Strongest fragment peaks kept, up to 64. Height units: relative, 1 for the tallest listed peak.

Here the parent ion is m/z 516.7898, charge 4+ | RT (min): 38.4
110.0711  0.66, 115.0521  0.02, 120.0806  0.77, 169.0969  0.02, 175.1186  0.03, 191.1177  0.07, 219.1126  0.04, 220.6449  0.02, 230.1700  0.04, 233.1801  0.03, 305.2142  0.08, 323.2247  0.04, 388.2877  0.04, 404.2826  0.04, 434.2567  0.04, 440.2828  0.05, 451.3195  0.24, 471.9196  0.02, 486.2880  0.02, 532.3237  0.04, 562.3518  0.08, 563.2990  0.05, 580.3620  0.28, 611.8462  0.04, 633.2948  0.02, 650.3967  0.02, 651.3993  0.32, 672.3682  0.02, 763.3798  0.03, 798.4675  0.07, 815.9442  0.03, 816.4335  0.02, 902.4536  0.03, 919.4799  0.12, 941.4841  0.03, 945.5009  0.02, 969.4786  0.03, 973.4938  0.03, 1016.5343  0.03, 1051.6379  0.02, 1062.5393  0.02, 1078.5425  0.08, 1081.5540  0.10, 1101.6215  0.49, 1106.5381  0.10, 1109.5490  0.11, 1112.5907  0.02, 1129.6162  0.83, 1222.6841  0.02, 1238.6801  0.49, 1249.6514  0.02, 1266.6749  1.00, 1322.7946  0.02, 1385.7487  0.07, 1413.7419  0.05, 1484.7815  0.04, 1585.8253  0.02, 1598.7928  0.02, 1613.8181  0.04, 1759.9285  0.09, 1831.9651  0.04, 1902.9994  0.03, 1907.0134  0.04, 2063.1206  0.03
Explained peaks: 451.32 y1 +K(+304.21) | 580.36 y2 +E | 651.40 y3 +A | 798.47 y4 +F | 815.94 y11++ | 434.26 b1 +(+304.21)-E | 563.30 b2 +E | 763.38 b4 +AE | 919.48 b5 +R | 1016.53 b6 +P | 1129.62 b7 +L | 1266.67 b8 +H | 1413.74 b9 +F | 471.92 b9+++ | 1484.78 b10 +A | 1613.82 b11 +E | 562.35 y2-H2O | 902.45 b5-NH3 | 1112.59 b7-NH3 | 1249.65 b8-NH3 | 1101.62 a7 | 1238.68 a8 | 1385.75 a9 | 1585.83 a11 | 191.12 FA-CO internal | 219.11 FA internal | 110.07 imm. H | 120.08 imm. F | 305.21 whole tag
Possible sequences:
* (+304.21)-EEAERPLHFAEK(+304.21) | 99%
Matched intensity: 82%
Bond coverage: 10 of 11
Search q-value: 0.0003
Measured neutral mass: 2063.130 Da
Order not shown by the fragments: A3-E4

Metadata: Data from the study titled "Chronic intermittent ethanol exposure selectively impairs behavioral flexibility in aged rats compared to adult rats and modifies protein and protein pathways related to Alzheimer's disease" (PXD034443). Origin (species): Rattus norvegicus. Digestion: trypsin. Instrument used: Q Exactive HF.